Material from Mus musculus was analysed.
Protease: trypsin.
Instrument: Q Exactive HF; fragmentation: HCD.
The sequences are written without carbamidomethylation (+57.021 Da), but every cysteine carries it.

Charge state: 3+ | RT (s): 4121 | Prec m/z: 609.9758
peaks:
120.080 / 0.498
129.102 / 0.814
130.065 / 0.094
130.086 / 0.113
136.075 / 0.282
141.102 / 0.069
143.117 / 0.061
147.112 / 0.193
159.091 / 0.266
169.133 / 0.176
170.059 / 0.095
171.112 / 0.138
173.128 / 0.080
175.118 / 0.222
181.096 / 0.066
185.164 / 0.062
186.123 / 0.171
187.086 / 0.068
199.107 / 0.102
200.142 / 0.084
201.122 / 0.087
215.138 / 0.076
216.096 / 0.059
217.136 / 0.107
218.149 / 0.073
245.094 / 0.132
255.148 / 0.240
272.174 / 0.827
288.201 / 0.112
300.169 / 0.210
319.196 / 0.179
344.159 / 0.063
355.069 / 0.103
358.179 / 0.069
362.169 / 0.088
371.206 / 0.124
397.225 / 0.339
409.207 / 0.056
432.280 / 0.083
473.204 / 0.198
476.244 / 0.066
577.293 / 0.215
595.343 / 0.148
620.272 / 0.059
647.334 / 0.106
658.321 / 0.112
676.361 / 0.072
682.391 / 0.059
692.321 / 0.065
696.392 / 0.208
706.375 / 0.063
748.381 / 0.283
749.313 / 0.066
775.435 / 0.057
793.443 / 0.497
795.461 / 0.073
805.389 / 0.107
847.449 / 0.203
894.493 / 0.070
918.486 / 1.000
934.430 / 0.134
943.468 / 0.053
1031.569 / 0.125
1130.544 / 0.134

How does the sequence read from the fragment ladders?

Precursor m/z 609.9758 at 3+ works out to 1826.906 Da neutral mass.

y ladder, read from the C-terminal end, beginning with water plus a proton (19.018):
y1 147.112: +128.094 = K
y2 218.149: +71.037 = A
y3 319.196: +101.047 = T
y4 432.280: +113.084 = L/I
y5 595.343: +163.063 = Y
y6 696.392: +101.049 = T
y7 793.443: +97.051 = P
y8 894.493: +101.050 = T
Between the last y ion and the whole peptide (MH+): 933.42 = an unresolved gap

b ladder as read from the N-terminus, with a proton (1.007) as the base:
b2 186.123: +185.116 = a gap that could be G + K
b? 658.321: +472.198 = an unresolved gap
b? 805.389: +147.068 = F
b? 934.430: +129.041 = E

Reading, N- to C-terminus: {185.116}{472.198}FETPTYLTAK (unresolved stretches are given as masses). L = Leu or Ile.

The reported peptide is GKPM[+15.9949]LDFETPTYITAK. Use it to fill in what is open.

GK weighs 185.116, for the gap of 185.116.
PM[+15.9949]LD weighs 472.199, for the gap of 472.198.
The peptide's calculated mass is 1826.912 Da.

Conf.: almost certain
Fragment ions: 147.112 y1, 218.149 y2, 319.196 y3, 432.280 y4, 595.343 y5, 696.392 y6, 793.443 y7, 397.225 y7(2+), 894.493 y8, 186.123 b2, 658.321 b6, 805.389 b7, 934.430 b8, 129.102 y1-H2O, 130.086 y1-NH3, 201.122 y2-NH3, 775.435 y7-H2O, 577.293 y10-NH3(2+), 344.159 int. PTY-H2O, 358.179 int. PM[+15.9949]L, 362.169 int. PTY, 473.204 int. PM[+15.9949]LD, 620.272 int. PM[+15.9949]LDF, 749.313 int. PM[+15.9949]LDFE, 120.080 immonium F, 136.075 immonium Y
Probable co-eluting peptide: WIAVTTEEIR/2 at m/z 609.33, with 175.118 y1, 288.201 y2, 300.169 b2, 371.206 b3, 647.334 y5, 748.381 y6, 847.449 y7, 918.486 y8, 1031.569 y9